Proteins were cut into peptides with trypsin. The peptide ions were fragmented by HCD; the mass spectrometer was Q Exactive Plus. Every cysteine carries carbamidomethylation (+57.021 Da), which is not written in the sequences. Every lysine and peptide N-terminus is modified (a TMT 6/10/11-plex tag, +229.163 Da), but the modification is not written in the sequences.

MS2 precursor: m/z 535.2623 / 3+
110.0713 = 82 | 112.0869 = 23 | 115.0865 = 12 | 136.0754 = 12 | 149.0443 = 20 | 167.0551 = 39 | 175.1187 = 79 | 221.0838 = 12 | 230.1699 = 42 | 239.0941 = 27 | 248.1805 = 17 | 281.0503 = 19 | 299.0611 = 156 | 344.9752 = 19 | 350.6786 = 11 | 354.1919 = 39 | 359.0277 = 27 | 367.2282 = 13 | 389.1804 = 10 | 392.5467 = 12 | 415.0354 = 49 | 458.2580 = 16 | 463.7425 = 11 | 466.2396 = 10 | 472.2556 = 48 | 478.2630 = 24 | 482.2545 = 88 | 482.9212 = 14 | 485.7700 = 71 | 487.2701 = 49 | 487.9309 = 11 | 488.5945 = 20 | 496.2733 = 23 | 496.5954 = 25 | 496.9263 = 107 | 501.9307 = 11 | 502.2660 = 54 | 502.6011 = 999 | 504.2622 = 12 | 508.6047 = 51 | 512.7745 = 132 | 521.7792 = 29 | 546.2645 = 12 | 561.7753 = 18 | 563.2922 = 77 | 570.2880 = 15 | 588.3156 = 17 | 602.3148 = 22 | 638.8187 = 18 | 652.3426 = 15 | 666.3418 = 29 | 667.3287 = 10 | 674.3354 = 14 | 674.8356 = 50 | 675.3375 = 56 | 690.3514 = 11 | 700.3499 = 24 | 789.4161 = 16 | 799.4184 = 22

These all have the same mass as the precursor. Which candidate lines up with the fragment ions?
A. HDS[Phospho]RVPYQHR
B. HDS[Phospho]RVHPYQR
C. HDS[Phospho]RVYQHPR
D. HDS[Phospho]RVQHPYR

HDS[Phospho]RVHPYQR, labeled B. How many b and y ions match? 7 for A, 9 for B, 7 for C and 7 for D.

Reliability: confident
Explained peaks: imm H at 110.0713, imm R-NH3 at 112.0869, imm Y at 136.0754, y1 at 175.1187, whole tag at 230.1699, y5(2+) at 350.6786, b4-H3PO4(2+) at 354.1919, b1 at 367.2282, int(PYQ) at 389.1804, y3 at 466.2396, b6-H3PO4(2+) at 472.2556, y7(2+) at 478.2630, b2 at 482.2545, p-H3PO4(3+) at 502.6011, y8-H3PO4(2+) at 512.7745, y4-NH3 at 546.2645, y4 at 563.2922, y9-H3PO4(2+) at 570.2880, b8-H3PO4(2+) at 602.3148, b9-H3PO4(2+) at 666.3418, y5 at 700.3499, y6 at 799.4184